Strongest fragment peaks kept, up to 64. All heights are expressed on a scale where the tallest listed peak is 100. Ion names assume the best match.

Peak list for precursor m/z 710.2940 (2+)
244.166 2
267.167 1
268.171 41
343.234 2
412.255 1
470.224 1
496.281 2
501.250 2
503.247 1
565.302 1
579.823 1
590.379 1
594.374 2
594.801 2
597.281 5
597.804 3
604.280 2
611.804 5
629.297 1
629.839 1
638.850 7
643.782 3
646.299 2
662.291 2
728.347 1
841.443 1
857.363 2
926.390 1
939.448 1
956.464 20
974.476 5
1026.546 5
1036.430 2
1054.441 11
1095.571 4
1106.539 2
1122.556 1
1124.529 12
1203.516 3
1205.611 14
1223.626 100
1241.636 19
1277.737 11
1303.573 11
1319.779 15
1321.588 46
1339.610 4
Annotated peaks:
268.171	y2
470.224	y8 2+
496.281	y4
565.302	y5-H3PO4
597.281	y12-H3PO4 2+
939.448	y8
1026.546	y11-H3PO4
1054.441	b12-H3PO4
1124.529	y11
Proposed peptides: {"GAS(ph)GGAGGR(+6)S(ph)LDSR(+6)": "strong"}
Chemical formula: C35[13C]12H84N20O26P2
Calculated mass: 1418.5743 Da
Mass error: -0.6 ppm
From protein: TSC22 domain family protein 4 (TSC22D4, Q9Y3Q8)
Species: Homo sapiens
Measured neutral mass: 1418.573 Da

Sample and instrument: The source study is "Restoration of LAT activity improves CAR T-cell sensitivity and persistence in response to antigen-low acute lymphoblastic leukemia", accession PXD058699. organism=Homo sapiens. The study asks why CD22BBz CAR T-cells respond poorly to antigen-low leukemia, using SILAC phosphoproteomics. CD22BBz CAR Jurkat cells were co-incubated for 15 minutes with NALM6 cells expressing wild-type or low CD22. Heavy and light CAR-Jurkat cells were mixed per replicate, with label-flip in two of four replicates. Digest: trypsin. The peptides were measured on Q Exactive HF-X. Charge deconvolution was applied to those fragments whose charge was readable.